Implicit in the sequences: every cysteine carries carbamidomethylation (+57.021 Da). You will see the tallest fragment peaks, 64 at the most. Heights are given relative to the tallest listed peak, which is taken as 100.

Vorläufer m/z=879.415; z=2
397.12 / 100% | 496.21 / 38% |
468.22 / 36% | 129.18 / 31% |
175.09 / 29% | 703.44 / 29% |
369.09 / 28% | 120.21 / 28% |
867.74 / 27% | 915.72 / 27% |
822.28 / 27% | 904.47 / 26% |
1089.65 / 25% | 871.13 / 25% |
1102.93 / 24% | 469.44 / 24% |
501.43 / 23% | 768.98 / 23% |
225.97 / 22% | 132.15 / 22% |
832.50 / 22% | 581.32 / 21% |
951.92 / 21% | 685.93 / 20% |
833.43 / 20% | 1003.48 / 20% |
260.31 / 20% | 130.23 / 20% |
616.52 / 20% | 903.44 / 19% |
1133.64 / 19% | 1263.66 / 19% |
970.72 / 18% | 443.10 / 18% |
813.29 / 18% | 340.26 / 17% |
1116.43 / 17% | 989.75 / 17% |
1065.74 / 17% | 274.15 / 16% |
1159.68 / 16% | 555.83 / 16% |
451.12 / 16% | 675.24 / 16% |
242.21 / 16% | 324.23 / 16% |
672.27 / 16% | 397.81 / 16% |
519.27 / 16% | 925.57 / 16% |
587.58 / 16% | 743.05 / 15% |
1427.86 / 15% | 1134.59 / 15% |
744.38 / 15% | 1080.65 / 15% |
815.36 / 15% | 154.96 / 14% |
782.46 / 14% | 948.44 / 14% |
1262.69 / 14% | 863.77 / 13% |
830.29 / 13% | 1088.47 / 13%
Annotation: y1+ = 175.09, y2+ = 274.15, b3+ = 340.26, b4+ = 397.12, a5+ = 468.22, b5+ = 496.21, y4+ = 501.43, y5+ = 616.52, y6+ = 703.44, y7+ = 832.50, y8+ = 903.44, y10+ = 1133.64, y10+ isotope = 1134.59, y11+ = 1262.69
Top hit: (pyro)-QDLGVEETAESDNIVR (99%)
Monoisotopic mass: 1756.8115 Da; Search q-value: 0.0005; Source protein: Uncharacterized protein (BK022_25520, A0A1S1P0E1); Position in protein: 12-27; Species: Methylorubrum extorquens; Order taken from the database: Q1-L3, E7-T8, N13-I14

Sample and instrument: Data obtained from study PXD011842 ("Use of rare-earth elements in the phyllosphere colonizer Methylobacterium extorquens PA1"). Sample organism: Methylorubrum extorquens PA1. The peptides result from digestion with trypsin. Acquisition: HCD on Orbitrap Fusion. Fragment masses are of low resolution, good to about 0.5 m/z.